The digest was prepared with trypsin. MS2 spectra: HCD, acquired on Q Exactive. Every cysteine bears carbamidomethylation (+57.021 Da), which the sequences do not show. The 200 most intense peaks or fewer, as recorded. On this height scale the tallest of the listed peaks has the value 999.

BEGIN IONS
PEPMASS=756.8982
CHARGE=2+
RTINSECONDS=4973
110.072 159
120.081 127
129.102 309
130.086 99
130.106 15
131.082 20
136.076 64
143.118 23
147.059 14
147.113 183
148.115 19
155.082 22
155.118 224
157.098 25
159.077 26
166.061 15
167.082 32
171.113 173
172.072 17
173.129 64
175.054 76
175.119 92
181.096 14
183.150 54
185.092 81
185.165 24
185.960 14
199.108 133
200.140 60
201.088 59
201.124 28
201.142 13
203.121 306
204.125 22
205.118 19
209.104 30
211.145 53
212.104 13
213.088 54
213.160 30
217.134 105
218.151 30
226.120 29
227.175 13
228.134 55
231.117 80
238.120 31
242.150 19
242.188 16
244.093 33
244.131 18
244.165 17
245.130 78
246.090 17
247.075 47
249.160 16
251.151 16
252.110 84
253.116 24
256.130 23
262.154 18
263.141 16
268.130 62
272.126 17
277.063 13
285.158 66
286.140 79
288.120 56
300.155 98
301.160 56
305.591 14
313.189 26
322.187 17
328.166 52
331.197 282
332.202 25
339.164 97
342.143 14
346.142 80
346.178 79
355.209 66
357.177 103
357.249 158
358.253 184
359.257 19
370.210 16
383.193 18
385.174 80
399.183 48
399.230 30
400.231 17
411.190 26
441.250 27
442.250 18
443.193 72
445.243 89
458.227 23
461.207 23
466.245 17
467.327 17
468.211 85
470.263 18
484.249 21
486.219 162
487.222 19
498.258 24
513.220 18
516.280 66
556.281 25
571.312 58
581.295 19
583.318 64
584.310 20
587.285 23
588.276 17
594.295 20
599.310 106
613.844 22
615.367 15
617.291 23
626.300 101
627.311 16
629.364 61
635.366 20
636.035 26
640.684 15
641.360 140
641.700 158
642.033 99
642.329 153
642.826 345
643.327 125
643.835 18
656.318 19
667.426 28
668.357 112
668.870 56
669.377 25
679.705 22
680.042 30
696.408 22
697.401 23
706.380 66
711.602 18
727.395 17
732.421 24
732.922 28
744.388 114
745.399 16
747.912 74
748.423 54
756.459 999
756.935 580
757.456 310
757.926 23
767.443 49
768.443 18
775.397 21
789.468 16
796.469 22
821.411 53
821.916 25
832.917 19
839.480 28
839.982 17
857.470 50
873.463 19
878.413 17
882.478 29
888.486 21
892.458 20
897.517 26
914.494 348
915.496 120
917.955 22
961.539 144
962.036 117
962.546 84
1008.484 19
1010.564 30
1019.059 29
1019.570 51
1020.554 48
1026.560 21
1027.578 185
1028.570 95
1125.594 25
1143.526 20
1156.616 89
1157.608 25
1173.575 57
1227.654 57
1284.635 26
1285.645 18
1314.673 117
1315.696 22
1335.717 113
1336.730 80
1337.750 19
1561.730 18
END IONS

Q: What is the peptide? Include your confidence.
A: TPSAEIGIDLANPSK, probability 99%

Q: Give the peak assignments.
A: 129.102 -> y1-H2O+ | 130.086 -> y1-NH3+ | 130.106 -> y1-H2O+ M+1 | 147.113 -> y1+ | 148.115 -> y1+ M+1 | 171.113 -> a2+ | 181.096 -> b2-H2O+ | 199.108 -> b2+ | 238.120 -> internal PSA-H2O | 256.130 -> internal PSA | 268.130 -> b3-H2O+ | 286.140 -> b3+ | 288.120 -> internal SAE | 300.155 -> internal EIG | 313.189 -> y3-H2O+ | 331.197 -> y3+ | 332.202 -> y3+ M+1 | 339.164 -> b4-H2O+ | 357.177 -> b4+ | 385.174 -> internal PSAE | 445.243 -> y4+ | 458.227 -> a5+ | 468.211 -> b5-H2O+ | 486.219 -> b5+ | 487.222 -> b5+ M+1 | 498.258 -> internal PSAEI | 516.280 -> y5+ | 571.312 -> a6+ | 581.295 -> b6-H2O+ | 599.310 -> b6+ | 629.364 -> y6+ | 656.318 -> b7+ | 706.380 -> y14++ | 744.388 -> y7+ | 857.470 -> y8+ | 914.494 -> y9+ | 915.496 -> y9+ M+1 | 1010.564 -> y10-NH3+ | 1027.578 -> y10+ | 1156.616 -> y11+ | 1227.654 -> y12+ | 1314.673 -> y13+

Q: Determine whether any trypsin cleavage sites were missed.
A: No, none.

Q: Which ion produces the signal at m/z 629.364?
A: The m/z 629.364 peak is y6+, meaning the last 6 residues (LANPSK), charge 1+.

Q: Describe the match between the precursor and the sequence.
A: The deviation from the calculated m/z of 756.8988 is -0.9 ppm.

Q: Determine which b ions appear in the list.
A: b2, b3, b4, b5, b6 and b7.